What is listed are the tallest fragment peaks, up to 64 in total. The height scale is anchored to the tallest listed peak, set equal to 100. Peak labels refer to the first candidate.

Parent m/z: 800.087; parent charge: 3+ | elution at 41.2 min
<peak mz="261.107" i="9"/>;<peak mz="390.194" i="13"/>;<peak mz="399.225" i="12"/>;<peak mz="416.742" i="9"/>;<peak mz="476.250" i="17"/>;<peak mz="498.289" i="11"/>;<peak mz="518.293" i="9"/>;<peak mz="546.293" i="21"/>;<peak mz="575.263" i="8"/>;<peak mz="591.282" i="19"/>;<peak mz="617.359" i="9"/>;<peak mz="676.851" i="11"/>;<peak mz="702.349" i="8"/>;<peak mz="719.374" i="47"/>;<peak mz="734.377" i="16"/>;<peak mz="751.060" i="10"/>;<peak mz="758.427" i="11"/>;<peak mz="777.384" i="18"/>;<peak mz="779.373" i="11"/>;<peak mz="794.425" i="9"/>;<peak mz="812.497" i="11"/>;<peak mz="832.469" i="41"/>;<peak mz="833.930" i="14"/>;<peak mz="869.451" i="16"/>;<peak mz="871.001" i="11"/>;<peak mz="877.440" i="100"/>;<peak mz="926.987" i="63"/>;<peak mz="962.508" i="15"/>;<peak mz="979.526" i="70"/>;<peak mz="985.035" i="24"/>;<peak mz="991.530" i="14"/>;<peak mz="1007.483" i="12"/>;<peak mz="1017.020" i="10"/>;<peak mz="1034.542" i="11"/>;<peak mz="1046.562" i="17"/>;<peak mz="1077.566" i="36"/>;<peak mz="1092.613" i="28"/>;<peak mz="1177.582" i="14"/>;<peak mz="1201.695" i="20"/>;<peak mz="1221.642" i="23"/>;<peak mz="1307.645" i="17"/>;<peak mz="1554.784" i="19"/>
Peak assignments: y4 (476.250); y5 +D (591.282); y6 +K (719.374); y7 +I (832.469); y8 +F (979.526); y9 +I (1092.613); y10 +E (1221.642); y11++ +M (676.851); y13++ +SN (777.384); y14++ +L (833.930); y15++ +S (877.440); y16++ +V (926.987); y19++ +STL (1077.566); y20+++ +P (751.060); b5 (546.293); b10 (1046.562); b11 +M (1177.582); y6-NH3 (702.349); y8-NH3 (962.508); parent-NH3+++ (794.425); PSTL internal (399.225)
What it could be:
1. FPSTLVSLSNMEIFIKDNNTK (near certain)
Calculated mass: 2397.2250 Da
Matched intensity: 69%
Backbone bonds with an ion: 14 of 20

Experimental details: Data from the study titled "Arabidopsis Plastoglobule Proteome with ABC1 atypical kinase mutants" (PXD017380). Sample: Arabidopsis thaliana. Protease used: trypsin. Instrument = Q Exactive.